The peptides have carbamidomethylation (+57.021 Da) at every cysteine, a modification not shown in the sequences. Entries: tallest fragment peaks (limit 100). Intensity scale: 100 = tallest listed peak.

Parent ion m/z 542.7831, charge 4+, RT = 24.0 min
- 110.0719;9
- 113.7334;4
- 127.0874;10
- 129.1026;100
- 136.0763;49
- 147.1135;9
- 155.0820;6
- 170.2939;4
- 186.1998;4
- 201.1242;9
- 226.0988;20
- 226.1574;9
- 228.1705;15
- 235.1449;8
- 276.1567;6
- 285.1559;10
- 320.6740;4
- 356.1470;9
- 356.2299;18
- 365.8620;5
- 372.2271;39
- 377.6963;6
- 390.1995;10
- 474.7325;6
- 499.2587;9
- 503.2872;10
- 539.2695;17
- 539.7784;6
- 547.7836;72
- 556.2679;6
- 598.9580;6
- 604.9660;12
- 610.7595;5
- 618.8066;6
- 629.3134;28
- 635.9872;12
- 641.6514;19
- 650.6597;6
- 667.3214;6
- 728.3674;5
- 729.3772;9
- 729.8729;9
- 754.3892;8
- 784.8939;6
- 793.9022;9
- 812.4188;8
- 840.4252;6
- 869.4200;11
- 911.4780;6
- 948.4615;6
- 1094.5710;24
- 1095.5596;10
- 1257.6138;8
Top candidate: VKQPEETVYPKDNHLNEK (0.99)
Molecular formula: C95H150N26O32
Mass error: +5.7 ppm
Bonds covered: 15 of 17
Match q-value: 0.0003
Protein match: ADP-ribose glycohydrolase MACROD1 isoform X1 (MACROD1, A0ABM5F3R2)
Peaks accounted for:
110.0719,imm. H
129.1026,y1-H2O
136.0763,imm. Y
147.1135,y1
201.1242,internal-TV
226.1574,internal-PK
228.1705,b2
276.1567,y2
320.6740,y5++
356.1470,internal-PEE
356.2299,b3
377.6963,y6++
390.1995,y3
499.2587,y8++
503.2872,y4
539.2695,y9-NH3++
547.7836,y9++
604.9660,y15+++
629.3134,y10++
729.3772,y12++
729.8729,y12++ iso1
754.3892,y6
784.8939,y13-H2O++
793.9022,y13++
812.4188,b7
869.4200,y7
911.4780,b8
1094.5710,y9
1257.6138,y10

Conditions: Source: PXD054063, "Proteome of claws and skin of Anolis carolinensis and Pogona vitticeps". The study covers Anolis carolinensis and Pogona vitticeps. Conditions of this sample: material: back skin. Digestion protease: trypsin. Spectra were recorded on Orbitrap Exploris 480 using HCD fragmentation.